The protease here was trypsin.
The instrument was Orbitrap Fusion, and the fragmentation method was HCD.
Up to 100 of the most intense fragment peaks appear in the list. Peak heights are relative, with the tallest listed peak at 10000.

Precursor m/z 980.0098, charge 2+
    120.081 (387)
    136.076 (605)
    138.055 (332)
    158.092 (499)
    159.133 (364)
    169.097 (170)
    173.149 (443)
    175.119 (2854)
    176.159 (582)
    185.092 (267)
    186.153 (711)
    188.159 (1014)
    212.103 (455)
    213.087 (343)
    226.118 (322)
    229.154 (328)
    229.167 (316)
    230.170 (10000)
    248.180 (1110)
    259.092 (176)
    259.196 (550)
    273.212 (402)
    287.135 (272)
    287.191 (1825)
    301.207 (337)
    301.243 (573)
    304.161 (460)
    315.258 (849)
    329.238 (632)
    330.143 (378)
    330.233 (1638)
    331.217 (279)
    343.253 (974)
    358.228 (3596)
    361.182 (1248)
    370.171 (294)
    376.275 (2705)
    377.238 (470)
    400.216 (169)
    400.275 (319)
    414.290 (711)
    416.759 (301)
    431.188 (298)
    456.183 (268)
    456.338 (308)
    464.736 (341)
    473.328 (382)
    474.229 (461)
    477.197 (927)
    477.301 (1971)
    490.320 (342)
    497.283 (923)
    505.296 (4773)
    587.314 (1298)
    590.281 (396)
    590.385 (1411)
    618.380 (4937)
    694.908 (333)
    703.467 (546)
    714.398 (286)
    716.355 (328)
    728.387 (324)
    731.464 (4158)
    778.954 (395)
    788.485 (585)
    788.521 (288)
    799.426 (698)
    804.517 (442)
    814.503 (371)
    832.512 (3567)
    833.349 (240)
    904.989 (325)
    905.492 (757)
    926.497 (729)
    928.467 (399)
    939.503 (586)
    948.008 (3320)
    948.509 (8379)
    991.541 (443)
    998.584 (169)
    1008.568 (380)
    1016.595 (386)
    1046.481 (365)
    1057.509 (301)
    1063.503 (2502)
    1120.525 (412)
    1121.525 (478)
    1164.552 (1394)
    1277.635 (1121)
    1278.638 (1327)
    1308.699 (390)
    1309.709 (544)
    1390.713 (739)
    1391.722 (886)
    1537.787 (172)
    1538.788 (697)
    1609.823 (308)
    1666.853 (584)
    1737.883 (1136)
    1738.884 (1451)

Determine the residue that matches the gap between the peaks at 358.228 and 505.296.
The spacing comes out at 147.068. That corresponds to phenylalanine (F), residue mass 147.068.

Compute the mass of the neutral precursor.
1958.005 Da, from (m/z − 1.00728) × 2.

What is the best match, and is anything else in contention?
- (tmt)-GAFLLTPSYELSM(ox)ER, 0.99

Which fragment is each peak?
{"y1": 175.119, "y2": 304.161, "b1": 287.191, "b2": 358.228, "b3": 505.296, "b4": 618.380, "b5": 731.464, "b6": 832.512, "b8": 1016.595, "b10": 1308.699, "y1-NH3": 158.092, "y2-NH3": 287.135, "y4-CH4SO": 474.229, "y5-CH4SO": 587.314, "y6-CH4SO": 716.355, "y9-CH4SO": 1063.503, "y10-CH4SO": 1164.552, "y11-CH4SO": 1277.635, "y12-CH4SO": 1390.713, "y13-CH4SO": 1537.787, "b6-H2O": 814.503, "b8-H2O": 998.584, "a1": 259.196, "a2": 330.233, "a3": 477.301, "a4": 590.385, "a5": 703.467, "a6": 804.517, "p-CH4SO²⁺": 948.008, "int PSYE": 477.197, "int PSYEL": 590.281, "imm(F)": 120.081, "imm(Y)": 136.076, "intact tag": 230.170, "y11-CH4SO isotope": 1278.638, "b10 isotope": 1309.709, "y12-CH4SO isotope": 1391.722}

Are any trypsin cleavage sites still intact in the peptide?
Zero missed sites.

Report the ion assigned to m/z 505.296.
The m/z 505.296 peak is b3, meaning the first 3 residues (GAF), charge 1+.

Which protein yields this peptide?
Uncharacterized protein, isoform C (Dmel\CG14445, X2JAM0), residues 62 to 76.